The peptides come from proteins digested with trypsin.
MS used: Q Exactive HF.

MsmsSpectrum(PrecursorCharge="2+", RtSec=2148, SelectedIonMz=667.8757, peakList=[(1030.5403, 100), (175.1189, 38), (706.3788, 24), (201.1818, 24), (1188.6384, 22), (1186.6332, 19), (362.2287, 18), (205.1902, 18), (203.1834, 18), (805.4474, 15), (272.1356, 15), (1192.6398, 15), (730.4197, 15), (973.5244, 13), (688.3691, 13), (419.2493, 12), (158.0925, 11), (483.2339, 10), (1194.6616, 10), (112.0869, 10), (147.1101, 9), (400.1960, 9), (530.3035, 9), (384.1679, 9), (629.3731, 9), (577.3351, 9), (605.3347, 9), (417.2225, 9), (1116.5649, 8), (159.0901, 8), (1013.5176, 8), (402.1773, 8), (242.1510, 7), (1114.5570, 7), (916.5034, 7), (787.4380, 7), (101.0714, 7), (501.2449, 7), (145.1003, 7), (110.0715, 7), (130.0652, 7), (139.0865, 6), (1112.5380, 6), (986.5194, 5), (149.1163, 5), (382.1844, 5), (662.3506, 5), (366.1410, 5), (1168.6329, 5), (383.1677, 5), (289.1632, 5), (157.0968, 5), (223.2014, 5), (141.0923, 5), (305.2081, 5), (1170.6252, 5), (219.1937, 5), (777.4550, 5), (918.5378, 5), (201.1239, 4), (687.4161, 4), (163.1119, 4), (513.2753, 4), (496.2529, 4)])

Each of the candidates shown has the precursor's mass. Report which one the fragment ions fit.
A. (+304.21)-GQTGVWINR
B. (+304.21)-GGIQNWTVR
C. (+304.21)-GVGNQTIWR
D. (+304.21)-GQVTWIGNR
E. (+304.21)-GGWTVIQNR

(+304.21)-GGWTVIQNR, candidate E.

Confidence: near certain, 99%
Annotated peaks: imm(Q) = 101.0714; imm(R-NH3) = 112.0869; y1-NH3 = 158.0925; imm(W) = 159.0901; y1 = 175.1189; y2-NH3 = 272.1356; y2 = 289.1632; b1 = 362.2287; y3-NH3 = 400.1960; y3 = 417.2225; b2 = 419.2493; y4-NH3 = 513.2753; y4 = 530.3035; a3 = 577.3351; b3 = 605.3347; y5 = 629.3731; b4-H2O = 688.3691; b4 = 706.3788; y6 = 730.4197; a5 = 777.4550; b5-H2O = 787.4380; b5 = 805.4474; y7 = 916.5034; b6 = 918.5378; y8 = 973.5244